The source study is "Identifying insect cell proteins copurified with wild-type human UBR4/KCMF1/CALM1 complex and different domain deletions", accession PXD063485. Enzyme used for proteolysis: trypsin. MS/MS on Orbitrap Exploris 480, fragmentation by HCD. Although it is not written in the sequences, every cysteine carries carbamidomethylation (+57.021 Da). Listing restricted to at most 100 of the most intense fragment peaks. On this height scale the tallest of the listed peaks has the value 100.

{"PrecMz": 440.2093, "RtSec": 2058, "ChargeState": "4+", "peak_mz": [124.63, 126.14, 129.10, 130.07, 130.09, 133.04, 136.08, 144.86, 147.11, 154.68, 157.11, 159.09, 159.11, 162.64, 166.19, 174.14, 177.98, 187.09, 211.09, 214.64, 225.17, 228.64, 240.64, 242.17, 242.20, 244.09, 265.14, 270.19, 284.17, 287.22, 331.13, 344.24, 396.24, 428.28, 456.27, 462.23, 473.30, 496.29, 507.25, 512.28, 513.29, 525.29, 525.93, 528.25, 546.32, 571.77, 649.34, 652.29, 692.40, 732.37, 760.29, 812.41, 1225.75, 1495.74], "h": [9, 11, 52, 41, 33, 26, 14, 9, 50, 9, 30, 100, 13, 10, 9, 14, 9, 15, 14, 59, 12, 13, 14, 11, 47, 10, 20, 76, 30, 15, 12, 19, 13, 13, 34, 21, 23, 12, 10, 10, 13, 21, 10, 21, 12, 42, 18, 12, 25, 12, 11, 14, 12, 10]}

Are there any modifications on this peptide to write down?
No modification to report.

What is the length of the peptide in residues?
13 amino acid residues.

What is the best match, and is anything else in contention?
RIWCSDQYHEVHK, firm

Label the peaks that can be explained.
y(1) (147.11); y(2) (284.17); y(4) (512.28); y(5) (649.34); y(6) (812.41); y(8)++ (528.25); y(9)++ (571.77); b(2) (270.19); b(3) (456.27); b(3)++ (228.64); y(1)-H2O (129.10); y(1)-NH3 (130.09); y(7)-NH3++ (462.23); a(2) (242.20); a(3) (428.28); int DQ (244.09); int SDQ (331.13); C(cam) immonium (133.04); Y immonium (136.08); W immonium (159.09)

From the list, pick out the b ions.
b2 and b3.

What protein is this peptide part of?
Transcription-associated protein 1 isoform X1 (LOC113501572, A0A7E5WD32), residues 1649 to 1661.

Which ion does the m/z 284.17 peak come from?
The peak at m/z 284.17 comes from y(2), that is, the last 2 residues (HK), charge 1+.